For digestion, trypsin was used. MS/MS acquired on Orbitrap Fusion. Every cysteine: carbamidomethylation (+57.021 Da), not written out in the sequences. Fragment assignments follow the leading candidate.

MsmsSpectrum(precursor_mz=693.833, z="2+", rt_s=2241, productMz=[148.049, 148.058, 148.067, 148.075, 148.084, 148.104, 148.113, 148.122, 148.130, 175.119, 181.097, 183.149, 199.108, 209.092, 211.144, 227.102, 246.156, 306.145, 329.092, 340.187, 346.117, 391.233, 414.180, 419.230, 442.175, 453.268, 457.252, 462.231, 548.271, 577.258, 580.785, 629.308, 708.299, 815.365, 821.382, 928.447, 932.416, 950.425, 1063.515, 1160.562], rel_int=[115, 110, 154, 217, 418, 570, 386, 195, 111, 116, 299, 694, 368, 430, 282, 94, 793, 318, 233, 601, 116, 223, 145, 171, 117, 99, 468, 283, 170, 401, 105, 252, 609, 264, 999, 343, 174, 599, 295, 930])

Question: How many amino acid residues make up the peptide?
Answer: Residues: 12.

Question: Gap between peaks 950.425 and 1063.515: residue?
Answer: Taking the difference yields 113.090, in agreement with leucine or isoleucine (L/I), residue mass 113.084.

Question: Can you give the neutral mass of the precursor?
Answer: Take the m/z, subtract 1.00728, multiply what remains by 2, and you get 1385.651 Da.

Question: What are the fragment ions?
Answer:
175.119,y1
246.156,y2
462.231,y4
577.258,y5
708.299,y6
821.382,y7
950.425,y8
1063.515,y9
1160.562,y10
580.785,y10++
629.308,y11++
227.102,b2
932.416,y8-H2O
209.092,b2-H2O
306.145,b3-H2O
419.230,b4-H2O
548.271,b5-H2O
199.108,a2
183.149,int PL-CO
211.144,int PL
340.187,int PLE
453.268,int PLEL

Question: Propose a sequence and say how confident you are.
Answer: EPPLELMDTDAR (confidence 99%)